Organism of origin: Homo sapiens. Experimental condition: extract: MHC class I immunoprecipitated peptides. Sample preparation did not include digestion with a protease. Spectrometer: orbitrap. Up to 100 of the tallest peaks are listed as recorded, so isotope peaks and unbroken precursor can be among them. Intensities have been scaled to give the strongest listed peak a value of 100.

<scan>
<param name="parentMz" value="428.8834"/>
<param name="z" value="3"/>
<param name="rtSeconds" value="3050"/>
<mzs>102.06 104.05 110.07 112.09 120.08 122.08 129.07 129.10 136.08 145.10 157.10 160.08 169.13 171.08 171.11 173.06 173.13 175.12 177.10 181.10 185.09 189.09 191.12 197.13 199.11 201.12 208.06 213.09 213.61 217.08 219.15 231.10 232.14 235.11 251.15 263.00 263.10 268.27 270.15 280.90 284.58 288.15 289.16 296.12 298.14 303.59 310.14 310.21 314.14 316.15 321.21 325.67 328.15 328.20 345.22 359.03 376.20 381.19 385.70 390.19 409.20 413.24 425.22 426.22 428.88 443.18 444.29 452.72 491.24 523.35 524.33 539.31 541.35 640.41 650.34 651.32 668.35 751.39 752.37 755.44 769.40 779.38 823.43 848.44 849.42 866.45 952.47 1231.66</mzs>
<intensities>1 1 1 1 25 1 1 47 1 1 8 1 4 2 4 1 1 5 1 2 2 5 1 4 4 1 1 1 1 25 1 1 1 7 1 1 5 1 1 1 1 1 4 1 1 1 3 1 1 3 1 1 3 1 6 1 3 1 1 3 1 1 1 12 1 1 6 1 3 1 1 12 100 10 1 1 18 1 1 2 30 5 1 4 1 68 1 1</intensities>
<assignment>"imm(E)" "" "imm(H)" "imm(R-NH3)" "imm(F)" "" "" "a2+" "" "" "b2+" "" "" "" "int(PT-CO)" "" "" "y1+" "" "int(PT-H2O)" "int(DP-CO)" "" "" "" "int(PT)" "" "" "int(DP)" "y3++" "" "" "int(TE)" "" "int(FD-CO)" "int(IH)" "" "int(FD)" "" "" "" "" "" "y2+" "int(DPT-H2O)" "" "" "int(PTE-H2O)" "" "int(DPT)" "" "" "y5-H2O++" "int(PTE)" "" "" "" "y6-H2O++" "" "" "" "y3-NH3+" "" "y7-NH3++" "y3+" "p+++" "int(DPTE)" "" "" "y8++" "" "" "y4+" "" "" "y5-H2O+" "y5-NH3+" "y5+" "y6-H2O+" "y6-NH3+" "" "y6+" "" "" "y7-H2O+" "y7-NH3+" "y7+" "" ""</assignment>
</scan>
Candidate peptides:
1) GVFDPTEIHNR: confident
PTMs: none | Chemical formula: C56H85N17O18 | Calculated mass: 1283.6258 Da | Intensity explained: 59% | Cleavages seen: 9 of 10 | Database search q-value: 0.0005 | Protein match: Protein cornichon homolog 4 (CNIH4, Q9P003) | Position in protein: 94-104 | Protein's organism: Homo sapiens | Order not fixed by the main ion series: G1-V2